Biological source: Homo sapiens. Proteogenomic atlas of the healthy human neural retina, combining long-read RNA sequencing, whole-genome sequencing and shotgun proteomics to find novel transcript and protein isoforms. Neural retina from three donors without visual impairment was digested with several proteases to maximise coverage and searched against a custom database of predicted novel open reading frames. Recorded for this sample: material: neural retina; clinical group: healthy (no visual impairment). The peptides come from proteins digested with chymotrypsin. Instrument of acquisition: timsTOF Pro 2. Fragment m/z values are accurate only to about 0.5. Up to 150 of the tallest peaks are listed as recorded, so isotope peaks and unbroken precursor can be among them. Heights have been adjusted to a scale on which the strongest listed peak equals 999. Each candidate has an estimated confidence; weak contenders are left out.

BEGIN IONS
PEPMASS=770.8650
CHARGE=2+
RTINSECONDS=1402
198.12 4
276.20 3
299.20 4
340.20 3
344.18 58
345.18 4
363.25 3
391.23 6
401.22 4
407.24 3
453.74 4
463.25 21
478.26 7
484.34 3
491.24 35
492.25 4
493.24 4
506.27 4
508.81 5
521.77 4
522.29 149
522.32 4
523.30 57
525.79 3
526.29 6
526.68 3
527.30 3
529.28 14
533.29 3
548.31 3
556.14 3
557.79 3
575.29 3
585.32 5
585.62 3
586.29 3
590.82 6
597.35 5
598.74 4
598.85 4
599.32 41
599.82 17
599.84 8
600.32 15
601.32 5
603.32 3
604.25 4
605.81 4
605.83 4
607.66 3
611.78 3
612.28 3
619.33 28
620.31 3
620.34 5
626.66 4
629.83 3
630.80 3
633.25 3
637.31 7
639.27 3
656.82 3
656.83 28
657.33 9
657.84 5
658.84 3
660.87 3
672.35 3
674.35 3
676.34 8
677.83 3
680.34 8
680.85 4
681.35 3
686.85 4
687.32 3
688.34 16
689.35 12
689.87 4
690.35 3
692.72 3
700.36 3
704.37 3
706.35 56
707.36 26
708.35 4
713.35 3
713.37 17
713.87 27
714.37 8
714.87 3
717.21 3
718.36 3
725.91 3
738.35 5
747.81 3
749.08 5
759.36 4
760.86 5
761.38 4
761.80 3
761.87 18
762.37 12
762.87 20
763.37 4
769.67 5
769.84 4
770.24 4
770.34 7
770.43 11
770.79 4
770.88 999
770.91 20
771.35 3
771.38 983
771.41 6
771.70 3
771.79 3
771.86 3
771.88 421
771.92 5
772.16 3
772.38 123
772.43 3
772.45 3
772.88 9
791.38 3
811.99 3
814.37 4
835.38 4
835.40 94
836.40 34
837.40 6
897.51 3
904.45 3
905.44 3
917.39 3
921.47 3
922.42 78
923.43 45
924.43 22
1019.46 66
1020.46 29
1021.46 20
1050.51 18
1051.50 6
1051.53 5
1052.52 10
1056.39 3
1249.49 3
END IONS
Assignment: DLDFKSPTDPSRY (confidence 99%)
Modified residues: none
Elemental formula: C68H101N17O24
Calculated monoisotopic mass: 1539.7205 Da
Precursor mass error: -3.3 ppm
Share of listed intensity explained: 22%
Bonds covered: 9 of 12
Taxon: Homo sapiens
Order not shown by the fragments: P10-Y13
Assigned peaks: 344.18 = b3, 463.25 = a4, 491.24 = b4, 492.25 = b4 isotope, 522.29 = y4, 599.32 = y10^2+, 619.33 = b5, 620.31 = b5 isotope, 637.31 = y5, 656.83 = y11^2+, 688.34 = b6-18, 706.35 = b6, 707.36 = b6 isotope, 713.37 = y12^2+, 738.35 = y6, 761.87 = p-18^2+, 835.40 = y7, 836.40 = y7 isotope, 922.42 = y8, 923.43 = y8 isotope, 1019.46 = b9, 1020.46 = b9 isotope, 1050.51 = y9, 1051.50 = y9 isotope